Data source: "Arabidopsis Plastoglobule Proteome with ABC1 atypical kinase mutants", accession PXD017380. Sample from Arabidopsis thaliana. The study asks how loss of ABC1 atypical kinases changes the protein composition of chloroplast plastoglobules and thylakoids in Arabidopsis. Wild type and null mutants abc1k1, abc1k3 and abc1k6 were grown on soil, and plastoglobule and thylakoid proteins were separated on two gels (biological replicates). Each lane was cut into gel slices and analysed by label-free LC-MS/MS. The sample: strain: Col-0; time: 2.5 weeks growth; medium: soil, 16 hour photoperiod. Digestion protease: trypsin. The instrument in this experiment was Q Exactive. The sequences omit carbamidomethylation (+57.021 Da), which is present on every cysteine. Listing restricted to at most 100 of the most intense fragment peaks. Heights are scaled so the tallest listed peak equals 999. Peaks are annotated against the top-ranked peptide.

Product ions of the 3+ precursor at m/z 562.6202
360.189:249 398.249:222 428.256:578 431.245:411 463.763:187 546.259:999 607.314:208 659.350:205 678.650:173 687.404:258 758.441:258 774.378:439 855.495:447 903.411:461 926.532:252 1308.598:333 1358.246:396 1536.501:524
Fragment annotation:
| m/z | ion |
|---|---|
| 546.259 | y5 |
| 659.350 | y6 +I |
| 774.378 | y7 +D |
| 903.411 | y8 +E |
Top hit: GVAVAVASQEDIDAANR [90%]
Chemical formula: C69H116N22O27
Cleavages seen: 4 of 16
Order not fixed by the main ion series: G1-Q9, D13-R17